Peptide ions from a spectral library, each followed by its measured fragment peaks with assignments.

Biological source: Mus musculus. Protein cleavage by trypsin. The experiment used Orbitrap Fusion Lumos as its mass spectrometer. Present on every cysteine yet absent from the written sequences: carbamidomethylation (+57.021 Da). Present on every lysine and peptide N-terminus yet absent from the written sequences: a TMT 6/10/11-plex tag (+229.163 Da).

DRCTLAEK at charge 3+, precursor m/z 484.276
1142.572:6
1140.578:8
1138.558:5
1136.555:6
1134.557:7
1075.541:5 (b7)
1047.547:5 (a7)
950.515:4 (y6)
946.498:4 (b6)
929.472:5 (b6-NH3)
918.505:4 (a6)
867.341:31
858.435:9 (b5-NH3)
847.467:5
839.345:27
830.441:4
790.489:7 (y5)
745.352:25 (b4-NH3)
738.298:81
727.341:8
717.356:11
701.325:7
689.441:14 (y4)
666.313:14
648.851:26
648.351:24
647.347:23
646.846:18
644.304:18 (b3-NH3)
640.298:4
639.839:8
638.836:4
626.338:4
623.273:4
616.309:7
611.328:6
595.276:14
584.373:7
576.357:58 (y3)
553.814:11 (y7²⁺)
553.294:8
547.280:21
538.275:12 (b7²⁺)
524.278:7
505.320:34 (y2)
501.299:9 (b2)
488.706:5
487.309:9 (y2-H2O)
478.271:4 (precursor-H2O³⁺)
473.754:8 (b6²⁺)
469.600:4
460.207:10
459.756:6
459.277:8
456.278:3
447.314:100
438.235:6 (b5²⁺)
432.212:5
424.237:18
402.224:6
381.693:7 (b4²⁺)
376.277:83 (y1)
372.687:5 (b4-H2O²⁺)
367.695:19
362.224:6
359.182:6
348.206:4
345.198:13 (b1)
332.193:4
331.169:4 (b3²⁺)
329.183:4
327.675:8
322.656:4 (b3-NH3²⁺)
318.669:4
317.171:10
292.690:14
277.151:6
273.213:4
267.109:10
251.153:13 (b2²⁺)
249.099:12
248.181:90
246.157:7
239.140:3
237.156:3
230.171:68 (tag ion)
230.142:4
222.158:4
221.161:4
221.104:11
218.150:6
211.145:4
209.104:4
188.160:6
175.119:10
173.150:4
158.093:5
136.076:12
133.043:6 (imm(C(cam)))
120.081:7
Match confidence: very high

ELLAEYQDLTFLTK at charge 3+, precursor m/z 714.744
1590.768:8
1191.610:11 (b8)
1038.566:9
948.525:16 (b6)
838.523:8 (y5)
829.359:8
785.461:76 (b5)
737.475:17 (y4)
698.447:7
687.066:8
656.419:46 (b4)
629.828:8
590.408:31 (y3)
589.427:10
585.382:35 (b3)
489.360:12
486.619:7
477.324:54 (y2)
472.298:25 (b2)
464.344:100
463.307:8
407.157:8 (internal YQD)
392.323:14
383.500:8
376.276:49 (y1)
374.299:17
360.444:7
359.214:13 (b1)
332.252:8
315.260:7
310.456:7
309.686:7
284.193:8
275.865:8
275.102:9
262.813:7
248.181:17
230.170:67 (tag ion)
203.117:8
202.760:7
197.129:8
172.622:7
136.076:40 (imm(Y))
133.865:7
120.081:28 (imm(F))
Match confidence: very high